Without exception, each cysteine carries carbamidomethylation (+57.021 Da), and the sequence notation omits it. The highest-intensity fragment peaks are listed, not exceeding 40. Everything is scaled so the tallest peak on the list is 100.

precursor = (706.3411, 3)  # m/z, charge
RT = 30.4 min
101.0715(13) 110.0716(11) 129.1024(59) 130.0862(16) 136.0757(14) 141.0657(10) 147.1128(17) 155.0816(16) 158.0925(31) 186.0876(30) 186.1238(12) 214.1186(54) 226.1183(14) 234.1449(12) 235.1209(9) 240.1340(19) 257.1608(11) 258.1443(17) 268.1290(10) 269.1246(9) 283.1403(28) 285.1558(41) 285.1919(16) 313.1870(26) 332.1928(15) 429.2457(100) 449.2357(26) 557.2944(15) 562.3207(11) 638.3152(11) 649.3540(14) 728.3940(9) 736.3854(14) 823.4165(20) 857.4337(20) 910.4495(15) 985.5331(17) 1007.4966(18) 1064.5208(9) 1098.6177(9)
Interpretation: NAVASVQN(+0.98)GPGGGPSSSSIGSASK
Match confidence: 85%
Could also be: NAVASVQ(+0.98)NGPGGGPSSSSIGSASK [10%]
PTMs: deamidation on N8
Elemental formula: C85H141N27O36
Monoisotopic mass: 2116.0033 Da
Precursor error: -0.8 ppm
Cleavages seen: 13 of 23
Protein match: THO complex subunit 2 (THOC2, Q8NI27)
Position in protein: 1195-1218
Organism: Homo sapiens
Neutral mass: 2116.001 Da
Order taken from the database: N1-A2, A4-G9, P10-G12, G20-A22
Ions assigned for the leading candidate: 129.1024 -> y(1)-H2O, 285.1558 -> b(3), 158.0925 -> a(2), 186.0876 -> b(2), 449.2357 -> y(5), 823.4165 -> y(9), 240.1340 -> internal VAS-H2O, 1007.4966 -> y(11), 147.1128 -> y(1), 258.1443 -> internal VAS, 130.0862 -> y(1)-NH3, 910.4495 -> y(10), 649.3540 -> y(7), 736.3854 -> y(8), 101.0715 -> imm. Q, 234.1449 -> y(2), 257.1608 -> a(3), 562.3207 -> y(6), 638.3152 -> y(15)^2, 268.1290 -> b(3)-NH3, 1064.5208 -> y(12), 269.1246 -> internal GPGG

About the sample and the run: The biological source of the sample is Homo sapiens. Experimental condition: strain: HUVEC (primary human umbilical vein endothelial cells); material: endothelial cells; treatment: interleukin 1-beta; extract: nuclear protein fraction; method: label-free DDA, Q Exactive. The protease here was trypsin. Peptide fragmentation: HCD.